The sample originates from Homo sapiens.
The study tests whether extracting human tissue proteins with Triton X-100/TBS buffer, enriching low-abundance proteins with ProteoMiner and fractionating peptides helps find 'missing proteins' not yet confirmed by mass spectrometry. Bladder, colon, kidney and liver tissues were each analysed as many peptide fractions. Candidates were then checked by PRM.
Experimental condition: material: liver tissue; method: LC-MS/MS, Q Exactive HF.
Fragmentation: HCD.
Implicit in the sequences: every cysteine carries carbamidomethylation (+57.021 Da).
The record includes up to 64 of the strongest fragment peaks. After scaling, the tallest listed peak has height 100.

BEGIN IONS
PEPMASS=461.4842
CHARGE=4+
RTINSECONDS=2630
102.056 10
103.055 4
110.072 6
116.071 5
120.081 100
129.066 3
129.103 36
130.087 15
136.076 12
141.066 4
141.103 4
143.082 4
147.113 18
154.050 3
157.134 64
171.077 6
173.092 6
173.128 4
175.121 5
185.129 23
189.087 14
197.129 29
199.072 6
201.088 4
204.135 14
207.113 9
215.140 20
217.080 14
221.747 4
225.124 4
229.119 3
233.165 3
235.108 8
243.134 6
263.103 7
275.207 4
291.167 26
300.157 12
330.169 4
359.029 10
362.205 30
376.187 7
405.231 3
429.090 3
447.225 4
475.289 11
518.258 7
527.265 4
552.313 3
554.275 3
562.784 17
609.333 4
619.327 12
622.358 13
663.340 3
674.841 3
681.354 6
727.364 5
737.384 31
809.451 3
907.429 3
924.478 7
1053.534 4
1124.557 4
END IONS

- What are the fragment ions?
  102.056: a1
120.081: imm. F
129.103: y1-H2O
130.087: y1-NH3
136.076: imm. Y
147.113: y1
157.134: int. LA-CO
173.092: int. AE-CO
185.129: int. LA
189.087: int. SE-CO
199.072: int. SE-H2O
201.088: int. AE
207.113: int. FS-CO
215.140: a2
217.080: int. SE
225.124: b2-H2O
235.108: int. FS
243.134: b2
275.207: y2
330.169: int. SEL
362.205: a3
405.231: y6++
518.258: y8-H2O++
527.265: y8++
552.313: y4
554.275: y9-NH3++
562.784: y9++
619.327: y10++
663.340: y5-H2O
674.841: y11-H2O++
681.354: y5
727.364: y12++
809.451: y6
924.478: y7
1124.557: y9

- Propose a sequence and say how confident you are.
  ELFSELAEDKENYKK (confident)

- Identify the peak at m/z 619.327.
  Peak m/z 619.327 -> y10++: the last 10 residues (LAEDKENYKK), charge 2+.